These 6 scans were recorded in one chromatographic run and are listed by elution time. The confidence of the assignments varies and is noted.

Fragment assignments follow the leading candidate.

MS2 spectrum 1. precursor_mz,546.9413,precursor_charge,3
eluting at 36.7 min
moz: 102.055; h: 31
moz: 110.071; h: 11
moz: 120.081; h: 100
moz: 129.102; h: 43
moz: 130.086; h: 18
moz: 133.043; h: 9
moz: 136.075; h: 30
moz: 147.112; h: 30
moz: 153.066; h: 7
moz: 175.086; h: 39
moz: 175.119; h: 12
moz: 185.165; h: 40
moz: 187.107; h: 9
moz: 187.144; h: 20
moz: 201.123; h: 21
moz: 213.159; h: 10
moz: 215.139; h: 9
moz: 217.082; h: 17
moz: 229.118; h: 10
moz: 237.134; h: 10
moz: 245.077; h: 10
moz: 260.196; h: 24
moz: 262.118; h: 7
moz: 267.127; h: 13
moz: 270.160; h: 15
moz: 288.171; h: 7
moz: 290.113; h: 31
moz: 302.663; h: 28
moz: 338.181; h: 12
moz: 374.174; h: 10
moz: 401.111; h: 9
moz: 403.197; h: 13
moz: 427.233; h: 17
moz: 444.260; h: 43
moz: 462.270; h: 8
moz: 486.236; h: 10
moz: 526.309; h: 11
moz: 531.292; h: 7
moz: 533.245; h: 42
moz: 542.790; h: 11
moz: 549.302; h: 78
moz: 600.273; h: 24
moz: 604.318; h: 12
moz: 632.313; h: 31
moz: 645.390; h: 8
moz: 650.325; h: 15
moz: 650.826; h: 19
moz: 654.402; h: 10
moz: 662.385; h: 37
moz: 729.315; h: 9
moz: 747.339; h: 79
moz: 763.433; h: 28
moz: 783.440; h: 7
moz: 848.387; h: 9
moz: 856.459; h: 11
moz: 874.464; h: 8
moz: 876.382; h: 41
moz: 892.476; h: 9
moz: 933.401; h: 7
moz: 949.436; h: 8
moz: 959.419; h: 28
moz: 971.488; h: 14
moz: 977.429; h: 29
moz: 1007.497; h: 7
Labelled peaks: y1 = 147.112, y2 = 260.196, y3 = 462.270, y4 = 549.302, y5 = 662.385, y6 = 763.433, y7 = 892.476, y8 = 1007.497, b2 = 262.118, b4 = 533.245, b4 2+ = 267.127, b5 = 632.313, b6 = 747.339, b6 2+ = 374.174, b7 = 876.382, b8 = 977.429, y1-H2O = 129.102, y1-NH3 = 130.086, y3-H2O = 444.260, y4-H2O = 531.292, y7-H2O = 874.464, b8-H2O = 959.419, a5 = 604.318, a7 = 848.387, a8 = 949.436, internal TI-CO = 187.144, internal IS = 201.123, internal TI = 215.139, internal DE-CO = 217.082, internal DE = 245.077, internal SW(ox) = 290.113, internal ISW(ox) = 403.197, imm(E) = 102.055, imm(F) = 120.081
First choice: FNRDVDETISW(ox)IK
Estimated confidence: good
Mass error: -1.7 ppm | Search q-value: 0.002

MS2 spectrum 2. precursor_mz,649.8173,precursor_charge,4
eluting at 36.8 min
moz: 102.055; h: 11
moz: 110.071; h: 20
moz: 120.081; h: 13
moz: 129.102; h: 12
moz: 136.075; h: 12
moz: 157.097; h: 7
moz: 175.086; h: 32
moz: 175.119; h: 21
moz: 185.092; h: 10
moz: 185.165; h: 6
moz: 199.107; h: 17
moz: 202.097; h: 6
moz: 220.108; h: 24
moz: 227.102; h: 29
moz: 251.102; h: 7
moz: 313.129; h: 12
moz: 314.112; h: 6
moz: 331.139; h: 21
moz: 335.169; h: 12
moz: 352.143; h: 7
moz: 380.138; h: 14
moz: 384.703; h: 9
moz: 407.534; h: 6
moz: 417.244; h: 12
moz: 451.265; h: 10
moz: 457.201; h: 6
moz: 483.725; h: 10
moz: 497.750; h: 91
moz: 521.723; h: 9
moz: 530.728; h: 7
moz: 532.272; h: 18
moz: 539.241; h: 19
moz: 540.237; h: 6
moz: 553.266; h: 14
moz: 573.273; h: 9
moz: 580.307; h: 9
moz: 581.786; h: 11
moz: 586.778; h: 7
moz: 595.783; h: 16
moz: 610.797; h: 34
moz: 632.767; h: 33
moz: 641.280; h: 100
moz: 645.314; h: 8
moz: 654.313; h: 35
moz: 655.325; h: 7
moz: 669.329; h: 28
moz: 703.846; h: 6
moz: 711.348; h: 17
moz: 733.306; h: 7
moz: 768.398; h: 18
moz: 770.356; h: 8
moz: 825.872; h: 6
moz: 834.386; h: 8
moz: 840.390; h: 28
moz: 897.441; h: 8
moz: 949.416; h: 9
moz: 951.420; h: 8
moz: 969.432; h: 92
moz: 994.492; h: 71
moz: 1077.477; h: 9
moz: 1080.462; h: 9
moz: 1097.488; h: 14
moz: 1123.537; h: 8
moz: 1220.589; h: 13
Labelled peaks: y1 = 175.119, y3 = 417.244, y4 = 532.272, y5 = 669.329, y5 2+ = 335.169, y6 = 768.398, y6 2+ = 384.703, y7 = 897.441, y8 = 994.492, y8 2+ = 497.750, y9 = 1123.537, y10 = 1220.589, y10 2+ = 610.797, y10 3+ = 407.534, y11 2+ = 654.313, y12 2+ = 703.846, b3 = 380.138, b9 = 949.416, b10 = 1077.477, b10 2+ = 539.241, b11 2+ = 595.783, b12 2+ = 645.314, y9-H2O 2+ = 553.266, b10-NH3 2+ = 530.728, b11-H2O 2+ = 586.778, a3 = 352.143, internal SP-CO = 157.097, internal SP = 185.092, internal PT = 199.107, internal PE = 227.102, imm(E) = 102.055, imm(H) = 110.071
First choice: C(pyrocam)VHGKGPTEQLVSPEPEVHDIER
Estimated confidence: fair

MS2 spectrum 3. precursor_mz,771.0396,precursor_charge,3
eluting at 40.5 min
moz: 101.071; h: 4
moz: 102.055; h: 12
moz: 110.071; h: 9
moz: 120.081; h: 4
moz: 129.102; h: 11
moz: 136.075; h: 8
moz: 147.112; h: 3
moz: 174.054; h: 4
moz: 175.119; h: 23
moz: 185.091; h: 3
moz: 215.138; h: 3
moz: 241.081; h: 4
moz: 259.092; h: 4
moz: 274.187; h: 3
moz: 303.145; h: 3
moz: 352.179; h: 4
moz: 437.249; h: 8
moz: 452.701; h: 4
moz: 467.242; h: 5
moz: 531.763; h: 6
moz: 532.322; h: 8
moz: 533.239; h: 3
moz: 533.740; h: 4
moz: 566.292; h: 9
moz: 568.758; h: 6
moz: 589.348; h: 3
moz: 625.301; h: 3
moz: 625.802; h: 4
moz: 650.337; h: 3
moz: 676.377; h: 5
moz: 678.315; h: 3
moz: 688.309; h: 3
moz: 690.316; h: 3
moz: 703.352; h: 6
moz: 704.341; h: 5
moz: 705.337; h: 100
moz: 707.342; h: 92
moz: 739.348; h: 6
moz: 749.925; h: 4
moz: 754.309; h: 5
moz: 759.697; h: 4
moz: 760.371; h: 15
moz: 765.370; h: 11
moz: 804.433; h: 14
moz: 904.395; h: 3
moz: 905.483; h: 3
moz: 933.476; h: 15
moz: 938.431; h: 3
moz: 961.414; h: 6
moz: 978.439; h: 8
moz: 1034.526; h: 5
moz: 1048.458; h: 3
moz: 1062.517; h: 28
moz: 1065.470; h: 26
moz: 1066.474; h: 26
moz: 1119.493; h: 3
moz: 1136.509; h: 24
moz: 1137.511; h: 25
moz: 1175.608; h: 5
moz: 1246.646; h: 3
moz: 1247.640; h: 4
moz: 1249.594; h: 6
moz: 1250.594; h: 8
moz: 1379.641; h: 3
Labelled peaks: y1 = 175.119, y2 = 274.187, y3 = 437.249, y4 = 566.292, y5 = 703.352, y5 2+ = 352.179, y6 = 760.371, y7 = 978.439, y8 = 1065.470, y8 2+ = 533.239, y9 = 1136.509, y9 2+ = 568.758, y10 = 1249.594, y10 2+ = 625.301, b4 = 532.322, b5 = 589.348, b6 = 676.377, b7 = 804.433, b8 = 933.476, b8 2+ = 467.242, b9 = 1062.517, b9 2+ = 531.763, b10 = 1175.608, b11 = 1246.646, y7-NH3 = 961.414, y9-NH3 = 1119.493, b2-NH3 = 303.145, a8 = 905.483, a9 = 1034.526, precursor-NH3 3+ = 765.370, internal EE-H2O = 241.081, internal EE = 259.092, imm(Q) = 101.071, imm(E) = 102.055, imm(H) = 110.071, imm(Y) = 136.075, y8 2+ M+1 = 533.740, y10 2+ M+1 = 625.802, y8 M+1 = 1066.474, y9 M+1 = 1137.511, b11 M+1 = 1247.640, y10 M+1 = 1250.594
First choice: YRLVGSQEELASW(diox)GHEYVR
Estimated confidence: good
Mass error: -2.6 ppm | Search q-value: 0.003

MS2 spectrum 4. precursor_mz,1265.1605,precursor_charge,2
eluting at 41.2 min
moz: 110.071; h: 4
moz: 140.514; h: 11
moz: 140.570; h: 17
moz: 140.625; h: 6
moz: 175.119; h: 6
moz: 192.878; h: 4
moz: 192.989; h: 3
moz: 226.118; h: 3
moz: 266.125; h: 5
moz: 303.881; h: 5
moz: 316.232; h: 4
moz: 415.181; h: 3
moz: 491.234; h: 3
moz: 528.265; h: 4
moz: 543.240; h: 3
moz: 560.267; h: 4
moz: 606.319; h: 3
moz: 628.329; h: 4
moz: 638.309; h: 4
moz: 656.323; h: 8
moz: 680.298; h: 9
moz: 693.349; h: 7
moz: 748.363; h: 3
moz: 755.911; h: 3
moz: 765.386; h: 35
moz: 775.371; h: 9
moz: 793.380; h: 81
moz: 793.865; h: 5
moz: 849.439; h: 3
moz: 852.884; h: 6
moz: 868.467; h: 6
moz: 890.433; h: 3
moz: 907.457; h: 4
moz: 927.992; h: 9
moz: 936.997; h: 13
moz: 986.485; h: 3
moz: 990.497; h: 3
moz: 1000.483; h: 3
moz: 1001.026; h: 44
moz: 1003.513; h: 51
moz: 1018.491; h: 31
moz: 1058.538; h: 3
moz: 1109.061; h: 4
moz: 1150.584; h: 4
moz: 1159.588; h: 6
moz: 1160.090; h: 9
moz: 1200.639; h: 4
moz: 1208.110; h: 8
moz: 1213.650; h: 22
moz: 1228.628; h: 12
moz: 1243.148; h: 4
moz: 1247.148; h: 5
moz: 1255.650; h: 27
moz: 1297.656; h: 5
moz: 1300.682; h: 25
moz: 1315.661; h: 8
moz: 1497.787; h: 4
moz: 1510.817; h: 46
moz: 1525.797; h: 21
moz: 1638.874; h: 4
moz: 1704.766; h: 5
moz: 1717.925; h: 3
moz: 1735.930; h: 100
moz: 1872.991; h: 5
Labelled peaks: y1 = 175.119, y6 = 606.319, y7 = 693.349, y9 = 849.439, y11 = 1003.513, y13 = 1213.650, y14 = 1300.682, y16 = 1510.817, y16 2+ = 755.911, y17 = 1638.874, y18 = 1735.930, y18 2+ = 868.467, y19 = 1872.991, y19 2+ = 936.997, y21 2+ = 1001.026, y22 2+ = 1058.538, y23 2+ = 1109.061, y24 2+ = 1159.588, y25 2+ = 1208.110, b5 = 528.265, b7 = 656.323, b8 = 793.380, b9 = 890.433, b10 = 1018.491, b12 = 1228.628, b13 = 1315.661, b15 = 1525.797, y11-NH3 = 986.485, y18-H2O = 1717.925, y19-H2O 2+ = 927.992, y24-H2O 2+ = 1150.584, b7-H2O = 638.309, b8-H2O = 775.371, b10-H2O = 1000.483, b13-H2O = 1297.656, a7 = 628.329, a8 = 765.386, a10 = 990.497, a12 = 1200.639, precursor-H2O 2+ = 1255.650, internal PQ = 226.118, internal GAH = 266.125, internal PTTD = 415.181, internal PTTDGA = 543.240, imm(H) = 110.071, y24 2+ M+1 = 1160.090
First choice: LPTTDGAHPQPISPIPGGVSSSGLSR isolated at M+1
Estimated confidence: firm
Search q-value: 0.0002

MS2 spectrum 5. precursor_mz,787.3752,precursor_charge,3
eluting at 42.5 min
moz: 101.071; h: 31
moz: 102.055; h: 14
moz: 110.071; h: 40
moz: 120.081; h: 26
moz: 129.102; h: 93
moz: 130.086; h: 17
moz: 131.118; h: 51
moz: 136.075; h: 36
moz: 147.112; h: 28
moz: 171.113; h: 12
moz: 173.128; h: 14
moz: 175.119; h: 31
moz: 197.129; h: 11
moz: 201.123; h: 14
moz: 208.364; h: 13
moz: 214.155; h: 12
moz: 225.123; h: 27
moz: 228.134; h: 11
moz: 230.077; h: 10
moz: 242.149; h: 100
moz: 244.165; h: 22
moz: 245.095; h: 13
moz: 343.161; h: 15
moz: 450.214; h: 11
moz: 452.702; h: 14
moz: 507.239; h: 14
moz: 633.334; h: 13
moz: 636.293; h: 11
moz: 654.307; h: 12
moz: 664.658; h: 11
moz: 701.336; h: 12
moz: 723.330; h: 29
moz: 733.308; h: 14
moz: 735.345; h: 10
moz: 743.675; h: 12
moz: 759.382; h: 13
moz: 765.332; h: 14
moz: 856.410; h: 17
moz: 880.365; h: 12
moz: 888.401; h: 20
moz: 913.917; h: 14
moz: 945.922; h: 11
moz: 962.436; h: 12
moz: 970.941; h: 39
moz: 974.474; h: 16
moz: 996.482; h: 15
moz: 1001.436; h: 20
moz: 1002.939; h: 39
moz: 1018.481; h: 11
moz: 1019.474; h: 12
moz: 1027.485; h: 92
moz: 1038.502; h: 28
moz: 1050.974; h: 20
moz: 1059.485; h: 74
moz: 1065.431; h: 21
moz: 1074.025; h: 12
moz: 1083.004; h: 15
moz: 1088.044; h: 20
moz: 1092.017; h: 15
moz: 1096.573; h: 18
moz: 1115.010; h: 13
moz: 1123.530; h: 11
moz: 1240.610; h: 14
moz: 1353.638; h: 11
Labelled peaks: y1 = 175.119, y3 = 450.214, y4 = 636.293, y5 = 765.332, y6 = 880.365, y9 = 1065.431, y15 2+ = 888.401, y16 2+ = 945.922, y17 2+ = 1002.939, y18 2+ = 1059.485, y19 2+ = 1123.530, b2 = 242.149, b9 = 1096.573, b18 2+ = 1019.474, y5-CH4SO = 701.336, y9-CH4SO = 1001.436, y15-CH4SO 2+ = 856.410, y16-CH4SO 2+ = 913.917, y17-CH4SO 2+ = 970.941, y18-CH4SO 2+ = 1027.485, y18-NH3 2+ = 1050.974, y19-NH3 2+ = 1115.010, b2-NH3 = 225.123, a2 = 214.155, internal LND = 343.161, imm(Q) = 101.071, imm(E) = 102.055
First choice: IQLNDLERNPTGGADEWQM(ox)R isolated at M+1
Estimated confidence: good
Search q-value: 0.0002

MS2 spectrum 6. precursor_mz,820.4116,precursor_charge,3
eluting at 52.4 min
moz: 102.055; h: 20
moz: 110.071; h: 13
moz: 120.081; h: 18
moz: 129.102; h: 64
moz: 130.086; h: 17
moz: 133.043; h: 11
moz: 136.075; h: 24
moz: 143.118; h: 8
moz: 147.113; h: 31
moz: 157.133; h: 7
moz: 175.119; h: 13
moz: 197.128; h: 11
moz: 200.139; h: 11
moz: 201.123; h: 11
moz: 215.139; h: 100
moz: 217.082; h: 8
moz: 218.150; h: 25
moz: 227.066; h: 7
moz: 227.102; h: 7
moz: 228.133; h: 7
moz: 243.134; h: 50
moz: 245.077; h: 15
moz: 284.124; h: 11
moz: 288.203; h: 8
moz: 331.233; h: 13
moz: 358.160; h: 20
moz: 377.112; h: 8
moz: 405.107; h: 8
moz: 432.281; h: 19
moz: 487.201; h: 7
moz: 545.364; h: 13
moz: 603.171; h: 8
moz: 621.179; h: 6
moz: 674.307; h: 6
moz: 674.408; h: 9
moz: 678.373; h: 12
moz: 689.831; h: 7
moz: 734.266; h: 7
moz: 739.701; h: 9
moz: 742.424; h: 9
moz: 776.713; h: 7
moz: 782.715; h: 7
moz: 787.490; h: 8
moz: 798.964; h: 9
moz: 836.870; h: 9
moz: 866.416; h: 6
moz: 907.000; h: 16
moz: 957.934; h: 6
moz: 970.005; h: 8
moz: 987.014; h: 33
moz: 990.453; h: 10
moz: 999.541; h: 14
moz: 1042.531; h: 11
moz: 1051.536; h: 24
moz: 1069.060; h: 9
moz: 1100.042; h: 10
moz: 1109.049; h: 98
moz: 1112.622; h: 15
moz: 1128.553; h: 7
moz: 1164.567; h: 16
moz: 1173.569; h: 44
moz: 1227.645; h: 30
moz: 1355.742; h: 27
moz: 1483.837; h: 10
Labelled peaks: y1 = 147.113, y2 = 218.150, y3 = 331.233, y4 = 432.281, y5 = 545.364, y6 = 674.408, y7 = 787.490, y9 = 999.541, y10 = 1112.622, y11 = 1227.645, y12 = 1355.742, y12 2+ = 678.373, y13 = 1483.837, y13 2+ = 742.424, y14 2+ = 798.964, y16 2+ = 907.000, y17 2+ = 987.014, y18 2+ = 1051.536, y19 2+ = 1109.049, y19 3+ = 739.701, y20 2+ = 1173.569, y20 3+ = 782.715, b2 = 243.134, b3 = 358.160, b4 = 487.201, b6 = 734.266, b11 2+ = 674.307, b14 2+ = 836.870, b16 2+ = 957.934, y1-H2O = 129.102, y1-NH3 = 130.086, y2-H2O = 200.139, y2-NH3 = 201.123, y18-H2O 2+ = 1042.531, y19-H2O 2+ = 1100.042, y20-H2O 2+ = 1164.567, a2 = 215.139, internal SE = 217.082, internal ED-H2O = 227.066, internal ED = 245.077, internal EC(cam)S = 377.112, internal DEC(cam) = 405.107, imm(E) = 102.055, imm(C(cam)) = 133.043
First choice: LEDEC(cam)SELKKDIDD(-h2o)LELTLAK
Estimated confidence: tentative
Runners-up: LEDEC(cam)SELKKDID(-h2o)DLELTLAK (tentative)
The doubt is over which residue is modified.

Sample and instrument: The sample derives from Homo sapiens. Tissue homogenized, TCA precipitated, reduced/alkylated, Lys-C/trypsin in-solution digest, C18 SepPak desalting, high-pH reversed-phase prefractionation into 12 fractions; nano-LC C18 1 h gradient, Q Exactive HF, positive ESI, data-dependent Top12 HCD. Recorded for this sample: material: right atrium biopsy; clinical group: mitral valve regurgitation; fraction: 11. Digestion enzyme: trypsin. Fragmented by HCD.